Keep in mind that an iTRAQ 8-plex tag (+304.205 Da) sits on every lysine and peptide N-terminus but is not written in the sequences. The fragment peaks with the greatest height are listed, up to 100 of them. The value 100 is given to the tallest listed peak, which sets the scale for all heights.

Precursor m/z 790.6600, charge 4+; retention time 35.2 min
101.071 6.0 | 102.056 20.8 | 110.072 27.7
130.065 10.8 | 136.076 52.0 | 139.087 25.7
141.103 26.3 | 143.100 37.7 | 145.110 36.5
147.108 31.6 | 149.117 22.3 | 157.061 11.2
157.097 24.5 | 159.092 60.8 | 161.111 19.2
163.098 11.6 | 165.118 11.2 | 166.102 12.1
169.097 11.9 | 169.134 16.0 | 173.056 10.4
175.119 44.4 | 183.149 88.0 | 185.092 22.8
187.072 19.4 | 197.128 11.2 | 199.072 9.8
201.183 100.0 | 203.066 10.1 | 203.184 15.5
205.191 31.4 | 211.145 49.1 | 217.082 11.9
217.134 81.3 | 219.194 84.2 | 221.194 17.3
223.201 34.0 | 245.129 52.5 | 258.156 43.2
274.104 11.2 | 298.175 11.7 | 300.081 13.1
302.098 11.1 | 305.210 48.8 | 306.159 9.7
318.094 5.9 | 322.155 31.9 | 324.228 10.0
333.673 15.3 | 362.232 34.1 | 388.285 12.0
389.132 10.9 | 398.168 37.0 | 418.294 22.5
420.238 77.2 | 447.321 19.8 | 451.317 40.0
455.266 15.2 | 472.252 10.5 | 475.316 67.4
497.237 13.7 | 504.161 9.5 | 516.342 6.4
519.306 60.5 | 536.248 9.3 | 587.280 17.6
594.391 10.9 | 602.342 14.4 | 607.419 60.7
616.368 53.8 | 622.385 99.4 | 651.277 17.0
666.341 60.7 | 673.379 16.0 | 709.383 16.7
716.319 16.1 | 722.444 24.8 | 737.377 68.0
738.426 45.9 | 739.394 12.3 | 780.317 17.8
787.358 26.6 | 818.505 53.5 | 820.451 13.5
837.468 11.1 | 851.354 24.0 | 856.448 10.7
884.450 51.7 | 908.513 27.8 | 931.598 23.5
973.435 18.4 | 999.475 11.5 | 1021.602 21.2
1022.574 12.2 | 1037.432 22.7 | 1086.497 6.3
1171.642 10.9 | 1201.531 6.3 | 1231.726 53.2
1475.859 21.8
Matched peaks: 102.056 [imm. E], 175.119 [y1], 274.104 [int GES], 298.175 [int SPL], 300.081 [int N(deam)SD-18], 302.098 [int DGE], 305.210 [whole tag], 318.094 [int N(deam)SD], 324.228 [int PII], 389.132 [int SDGE], 420.238 [b1], 455.266 [int PLPF], 519.306 [b2], 602.342 [b3-64], 607.419 [y2], 616.368 [y8^2], 666.341 [b3], 673.379 [b4-64], 709.383 [a4], 722.444 [y3], 737.377 [b4], 738.426 [y10^2], 820.451 [y4-17], 837.468 [y4], 856.448 [a5], 884.450 [b5], 908.513 [y5], 999.475 [b6], 1021.602 [y6], 1086.497 [b7], 1201.531 [b8], 1231.726 [y8], 1475.859 [y10]
Suggested sequence: DVM(ox)AFN(deam)SDGESPLPFPIIADDKR 95%
Chemical formula: C126[13C]14H219N33[15N]2O45S
Error: +1.7 ppm
Explained intensity: 33%
Bond coverage: 16 of 22
Protein match: Peroxiredoxin-6 (A0A3Q1F219)
Location: 84-106
Taxon: Acanthochromis polyacanthus
Precursor neutral mass: 3158.611 Da

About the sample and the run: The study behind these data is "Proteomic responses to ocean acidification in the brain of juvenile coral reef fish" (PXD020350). Sample: Acanthochromis polyacanthus. Sample conditions: material: whole brain; time: juvenile, 5 weeks old; extract: protein, tryptic peptides, SCX fractionated; mixed channels: control and elevated CO2 (short-term, long-term, inter-generational) for sensitive and tolerant parental phenotypes. The digesting enzyme was trypsin. Note that the instrument was Q Exactive HF.